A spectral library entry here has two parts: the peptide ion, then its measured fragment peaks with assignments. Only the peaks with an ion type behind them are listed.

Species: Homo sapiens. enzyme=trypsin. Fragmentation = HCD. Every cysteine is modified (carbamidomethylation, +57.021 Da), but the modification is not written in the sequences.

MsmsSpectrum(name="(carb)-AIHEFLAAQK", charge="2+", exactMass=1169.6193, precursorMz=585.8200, msms=[
    (120.081, 37, "imm. F"),
    (129.103, 34, "y1-H2O"),
    (130.087, 20, "y1-NH3"),
    (147.113, 39, "y1"),
    (228.134, 10, "b2"),
    (257.161, 9, "y2-H2O"),
    (258.144, 20, "y2-NH3"),
    (267.109, 21, "int HE"),
    (275.170, 10, "y2"),
    (346.207, 12, "y3"),
    (365.193, 28, "b3"),
    (417.244, 22, "y4"),
    (463.740, 10, "y8-NH3²⁺"),
    (472.253, 100, "y8²⁺"),
    (494.238, 40, "b4"),
    (527.257, 9, "int IHEF"),
    (528.793, 9, "y9²⁺"),
    (530.333, 9, "y5"),
    (577.302, 9, "precursor-NH3²⁺"),
    (641.309, 31, "b5"),
    (677.398, 52, "y6"),
    (754.380, 37, "b6"),
    (806.442, 65, "y7"),
    (825.425, 40, "b7"),
    (896.457, 11, "b8")
])
ID confidence: almost certain

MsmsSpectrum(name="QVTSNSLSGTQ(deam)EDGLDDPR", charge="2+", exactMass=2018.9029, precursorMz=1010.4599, msms=[
    (175.119, 8, "y1"),
    (200.139, 10, "a2"),
    (202.082, 2, "int SN"),
    (210.124, 2, "b2-H2O"),
    (211.108, 2, "b2-NH3"),
    (228.134, 7, "b2"),
    (254.161, 2, "y2-H2O"),
    (255.145, 3, "y2-NH3"),
    (271.104, 2, "int SNS-H2O"),
    (272.172, 100, "y2"),
    (289.114, 2, "int SNS"),
    (303.130, 2, "int TSN"),
    (311.171, 2, "b3-H2O"),
    (312.155, 7, "b3-NH3"),
    (329.181, 4, "b3"),
    (387.198, 3, "y3"),
    (390.162, 2, "int TSNS"),
    (398.203, 2, "b4-H2O"),
    (502.226, 2, "y4"),
    (513.233, 2, "b5-NH3"),
    (600.263, 7, "b6-NH3"),
    (617.279, 1, "b6"),
    (672.330, 11, "y6"),
    (712.365, 2, "b7-H2O"),
    (730.375, 2, "b7"),
    (787.356, 4, "y7"),
    (800.378, 2, "b8-NH3"),
    (916.402, 5, "y8"),
    (1001.453, 8, "precursor-H2O²⁺"),
    (1045.448, 3, "y9"),
    (1146.498, 3, "y10"),
    (1203.514, 11, "y11"),
    (1272.532, 2, "y12-H2O"),
    (1290.546, 18, "y12"),
    (1403.608, 5, "y13"),
    (1490.649, 4, "y14"),
    (1604.720, 3, "y15"),
    (1691.753, 2, "y16"),
    (1730.733, 6, "b17-H2O"),
    (1792.796, 3, "y17")
])
ID confidence: almost certain

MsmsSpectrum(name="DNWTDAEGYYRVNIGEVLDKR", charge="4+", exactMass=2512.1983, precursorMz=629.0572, msms=[
    (102.055, 11, "imm. E"),
    (136.076, 19, "imm. Y"),
    (159.077, 19, "int DA-CO"),
    (159.092, 83, "imm. W"),
    (173.092, 5, "int AE-CO"),
    (175.119, 34, "y1"),
    (187.071, 14, "int DA"),
    (189.087, 8, "int TD-CO"),
    (201.086, 6, "int AE"),
    (201.123, 6, "int EV-CO"),
    (202.082, 7, "a2"),
    (212.066, 9, "b2-H2O"),
    (213.051, 10, "b2-NH3"),
    (217.082, 19, "int TD"),
    (229.118, 4, "int EV"),
    (230.077, 23, "b2"),
    (303.213, 100, "y2"),
    (315.701, 4, "y5²⁺"),
    (399.126, 4, "b3-NH3"),
    (418.240, 8, "y3"),
    (531.326, 11, "y4"),
    (731.410, 11, "y12²⁺"),
    (759.434, 6, "y6"),
    (812.942, 7, "y13²⁺"),
    (813.443, 7, "y13²⁺ isotope"),
    (816.455, 22, "y7"),
    (832.944, 5, "y14-NH3²⁺"),
    (833.443, 8, "y14-NH3²⁺ isotope"),
    (841.454, 31, "y14²⁺"),
    (841.954, 38, "y14²⁺ isotope"),
    (896.966, 4, "y15-H2O²⁺"),
    (897.468, 6, "y15-NH3²⁺"),
    (905.975, 17, "y15²⁺"),
    (941.493, 15, "y16²⁺"),
    (999.007, 8, "y17²⁺")
])
ID confidence: almost certain